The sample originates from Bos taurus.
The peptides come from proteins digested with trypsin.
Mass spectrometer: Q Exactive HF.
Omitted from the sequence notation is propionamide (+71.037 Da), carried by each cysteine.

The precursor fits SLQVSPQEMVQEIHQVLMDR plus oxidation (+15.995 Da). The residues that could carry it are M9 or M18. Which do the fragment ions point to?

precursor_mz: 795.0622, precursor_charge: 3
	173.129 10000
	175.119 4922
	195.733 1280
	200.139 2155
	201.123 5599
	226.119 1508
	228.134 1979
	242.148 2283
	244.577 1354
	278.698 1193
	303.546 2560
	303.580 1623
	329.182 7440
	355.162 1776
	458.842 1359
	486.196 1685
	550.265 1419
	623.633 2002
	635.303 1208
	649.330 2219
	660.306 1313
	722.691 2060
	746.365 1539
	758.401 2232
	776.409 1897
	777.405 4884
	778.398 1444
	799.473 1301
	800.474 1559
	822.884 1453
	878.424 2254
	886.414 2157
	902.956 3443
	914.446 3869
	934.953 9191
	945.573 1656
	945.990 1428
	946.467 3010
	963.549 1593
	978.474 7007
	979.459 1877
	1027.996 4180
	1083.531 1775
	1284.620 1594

Position of the modification: M18. Written out: SLQVSPQEMVQEIHQVLM(+15.99)DR. M18 accounts for y5 at 649.330, y6 at 777.405 and y7 at 914.446, which M9 cannot do.

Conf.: 0.99
Annotation:
y1	175.119
y4	550.265
y5	649.330
y6	777.405
y7	914.446
y10	1284.620
y14++	886.414
y15++	934.953
y16++	978.474
y17++	1027.996
b2	201.123
b3	329.182
y15-CH4SO++	902.956
y16-CH4SO++	946.467
y18-NH3++	1083.531
a2	173.129
int. QV-CO	200.139
int. PQ	226.119
int. QV	228.134
int. LQ	242.148
int. PQE	355.162